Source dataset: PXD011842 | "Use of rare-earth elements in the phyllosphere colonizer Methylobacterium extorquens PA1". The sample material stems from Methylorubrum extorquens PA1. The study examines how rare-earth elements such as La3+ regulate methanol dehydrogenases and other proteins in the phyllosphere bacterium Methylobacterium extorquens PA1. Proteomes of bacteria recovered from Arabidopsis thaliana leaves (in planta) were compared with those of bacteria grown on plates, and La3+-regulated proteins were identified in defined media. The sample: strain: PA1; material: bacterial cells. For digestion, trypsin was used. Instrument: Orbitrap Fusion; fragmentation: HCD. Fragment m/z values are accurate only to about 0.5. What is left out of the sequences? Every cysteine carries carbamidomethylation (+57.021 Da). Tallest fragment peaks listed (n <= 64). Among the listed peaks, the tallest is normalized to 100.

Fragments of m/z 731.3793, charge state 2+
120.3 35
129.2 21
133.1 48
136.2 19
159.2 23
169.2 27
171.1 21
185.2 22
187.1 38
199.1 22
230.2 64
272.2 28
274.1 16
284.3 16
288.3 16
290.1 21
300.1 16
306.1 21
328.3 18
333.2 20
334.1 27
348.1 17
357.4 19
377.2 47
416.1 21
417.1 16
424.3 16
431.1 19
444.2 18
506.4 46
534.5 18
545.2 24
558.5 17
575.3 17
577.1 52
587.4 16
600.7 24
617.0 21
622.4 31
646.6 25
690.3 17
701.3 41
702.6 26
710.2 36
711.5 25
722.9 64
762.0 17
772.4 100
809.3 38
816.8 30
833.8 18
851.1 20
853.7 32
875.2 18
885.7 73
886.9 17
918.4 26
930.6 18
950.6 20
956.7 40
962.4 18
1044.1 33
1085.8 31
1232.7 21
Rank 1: (carb)-WFEAIAERPATK
Confidence: good, 90%
Formula: C67H100N18O19
Explained intensity: 40%
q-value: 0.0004
Precursor neutral mass: 1460.744 Da
Order not fixed by the main ion series: E7-R8, P9-K12
Assignments: 120.3 is immonium F, 129.2 is y1-H2O, 159.2 is immonium W, 230.2 is b1, 377.2 is b2, 416.1 is y4, 506.4 is b3, 577.1 is b4, 617.0 is y11²⁺, 690.3 is b5, 701.3 is y6, 722.9 is parent-H2O²⁺, 772.4 is y7, 885.7 is y8, 956.7 is y9, 1085.8 is y10, 1232.7 is y11